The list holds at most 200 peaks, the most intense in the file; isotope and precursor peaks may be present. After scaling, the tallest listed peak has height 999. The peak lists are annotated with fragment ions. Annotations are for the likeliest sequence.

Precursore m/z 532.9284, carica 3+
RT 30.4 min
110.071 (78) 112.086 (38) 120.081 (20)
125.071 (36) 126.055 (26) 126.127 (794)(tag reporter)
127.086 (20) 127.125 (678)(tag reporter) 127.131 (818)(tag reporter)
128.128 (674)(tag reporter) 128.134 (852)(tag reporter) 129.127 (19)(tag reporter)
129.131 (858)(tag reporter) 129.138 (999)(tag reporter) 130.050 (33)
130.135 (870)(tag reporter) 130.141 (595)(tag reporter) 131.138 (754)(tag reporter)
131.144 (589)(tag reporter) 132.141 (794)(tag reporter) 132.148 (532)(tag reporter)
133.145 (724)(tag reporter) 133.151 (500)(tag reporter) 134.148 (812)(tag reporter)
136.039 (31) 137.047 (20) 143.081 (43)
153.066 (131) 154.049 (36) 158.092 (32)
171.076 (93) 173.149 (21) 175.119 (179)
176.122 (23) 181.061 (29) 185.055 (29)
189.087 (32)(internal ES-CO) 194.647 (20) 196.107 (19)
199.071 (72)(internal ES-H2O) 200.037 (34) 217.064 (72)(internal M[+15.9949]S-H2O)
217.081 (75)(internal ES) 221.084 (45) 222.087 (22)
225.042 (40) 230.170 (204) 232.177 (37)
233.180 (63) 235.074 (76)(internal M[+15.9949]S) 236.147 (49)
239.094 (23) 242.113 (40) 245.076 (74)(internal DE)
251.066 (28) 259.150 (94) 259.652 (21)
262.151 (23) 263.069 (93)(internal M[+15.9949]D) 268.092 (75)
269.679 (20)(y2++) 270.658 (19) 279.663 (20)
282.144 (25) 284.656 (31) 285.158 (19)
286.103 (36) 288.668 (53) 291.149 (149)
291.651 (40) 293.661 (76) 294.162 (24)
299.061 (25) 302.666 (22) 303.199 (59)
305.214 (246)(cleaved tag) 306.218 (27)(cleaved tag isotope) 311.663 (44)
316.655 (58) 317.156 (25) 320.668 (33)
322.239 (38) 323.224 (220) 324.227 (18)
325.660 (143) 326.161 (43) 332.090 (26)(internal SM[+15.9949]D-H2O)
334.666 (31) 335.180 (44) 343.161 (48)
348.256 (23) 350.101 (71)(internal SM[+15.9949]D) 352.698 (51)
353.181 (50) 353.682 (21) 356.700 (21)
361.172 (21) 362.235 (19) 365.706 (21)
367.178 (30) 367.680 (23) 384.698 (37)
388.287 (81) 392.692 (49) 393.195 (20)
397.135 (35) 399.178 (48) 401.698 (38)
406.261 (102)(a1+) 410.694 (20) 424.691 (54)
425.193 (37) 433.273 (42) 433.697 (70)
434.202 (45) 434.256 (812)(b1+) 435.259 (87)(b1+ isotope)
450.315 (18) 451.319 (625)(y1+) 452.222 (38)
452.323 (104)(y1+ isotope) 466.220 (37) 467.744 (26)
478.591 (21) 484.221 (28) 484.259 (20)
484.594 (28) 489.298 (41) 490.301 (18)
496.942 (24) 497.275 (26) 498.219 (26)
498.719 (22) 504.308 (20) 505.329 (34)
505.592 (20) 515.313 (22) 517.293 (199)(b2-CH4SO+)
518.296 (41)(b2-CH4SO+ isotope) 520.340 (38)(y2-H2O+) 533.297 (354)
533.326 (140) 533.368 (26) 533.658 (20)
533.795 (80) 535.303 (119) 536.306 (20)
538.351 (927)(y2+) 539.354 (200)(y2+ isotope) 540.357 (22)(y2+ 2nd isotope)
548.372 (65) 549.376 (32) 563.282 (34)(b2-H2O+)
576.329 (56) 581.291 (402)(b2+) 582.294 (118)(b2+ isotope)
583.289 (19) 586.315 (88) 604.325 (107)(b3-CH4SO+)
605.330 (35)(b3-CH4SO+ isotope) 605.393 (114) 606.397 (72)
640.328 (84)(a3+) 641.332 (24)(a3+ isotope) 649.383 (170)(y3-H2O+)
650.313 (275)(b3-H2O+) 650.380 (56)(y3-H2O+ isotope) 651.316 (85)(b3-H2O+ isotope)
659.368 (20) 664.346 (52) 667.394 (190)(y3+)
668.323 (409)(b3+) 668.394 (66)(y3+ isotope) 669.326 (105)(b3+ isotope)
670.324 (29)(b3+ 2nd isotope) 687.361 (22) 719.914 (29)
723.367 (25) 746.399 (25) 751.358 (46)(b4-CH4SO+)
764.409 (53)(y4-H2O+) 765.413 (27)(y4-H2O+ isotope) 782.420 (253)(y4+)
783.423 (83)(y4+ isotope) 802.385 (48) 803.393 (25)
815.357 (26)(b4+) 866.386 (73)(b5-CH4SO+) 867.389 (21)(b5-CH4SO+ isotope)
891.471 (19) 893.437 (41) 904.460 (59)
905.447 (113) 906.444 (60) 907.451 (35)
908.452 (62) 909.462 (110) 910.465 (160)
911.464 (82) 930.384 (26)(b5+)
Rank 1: [+304.2071]-EM[+15.9949]SM[+15.9949]DESK[+304.2071] (near certain)
Formula: C52[13C]14H111N11[15N]4O25S2 | Mass error: -2.1 ppm | Bonds covered: 7 of 7 | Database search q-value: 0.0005 | Order not fixed by the main ion series: none

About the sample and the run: Sample from Homo sapiens. Cleaved with trypsin. Acquired on Orbitrap Exploris 480 with HCD.